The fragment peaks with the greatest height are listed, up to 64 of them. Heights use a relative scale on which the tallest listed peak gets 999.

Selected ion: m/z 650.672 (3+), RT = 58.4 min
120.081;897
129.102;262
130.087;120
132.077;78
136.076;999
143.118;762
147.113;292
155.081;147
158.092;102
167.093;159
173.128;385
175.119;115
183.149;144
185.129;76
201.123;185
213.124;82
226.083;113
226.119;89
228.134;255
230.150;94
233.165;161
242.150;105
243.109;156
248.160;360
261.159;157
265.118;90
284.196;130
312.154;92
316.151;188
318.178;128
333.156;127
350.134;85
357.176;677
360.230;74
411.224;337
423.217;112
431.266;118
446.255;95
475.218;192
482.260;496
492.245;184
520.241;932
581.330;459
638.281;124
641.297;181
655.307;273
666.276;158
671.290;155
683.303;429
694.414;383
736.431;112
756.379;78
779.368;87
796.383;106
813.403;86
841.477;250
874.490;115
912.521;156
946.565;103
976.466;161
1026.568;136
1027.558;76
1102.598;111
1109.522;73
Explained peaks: 120.081 is imm. F, 129.102 is y1-H2O, 130.087 is y1-NH3, 136.076 is imm. Y, 143.118 is a1, 147.113 is y1, 228.134 is b2, 230.150 is y2-H2O, 233.165 is int(FL-CO), 242.150 is int(LQ), 243.109 is int(QN), 248.160 is y2, 261.159 is int(FL), 265.118 is int(YT), 284.196 is int(LVA), 333.156 is int(NAF), 350.134 is int(GEY), 357.176 is b3, 360.230 is int(FLV), 411.224 is y3, 431.266 is int(AFLV), 482.260 is y4, 492.245 is a4, 520.241 is b4, 581.330 is y5, 655.307 is a5, 683.303 is b5, 694.414 is y6, 796.383 is b6, 841.477 is y7, 912.521 is y8, 1026.568 is y9, 1109.522 is b9
Matches: {"[+57.0215]-LGEYYLQNAFLVAYTK": "75%"}

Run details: The proteins had been digested by trypsin. These are HCD spectra acquired on Q Exactive HF.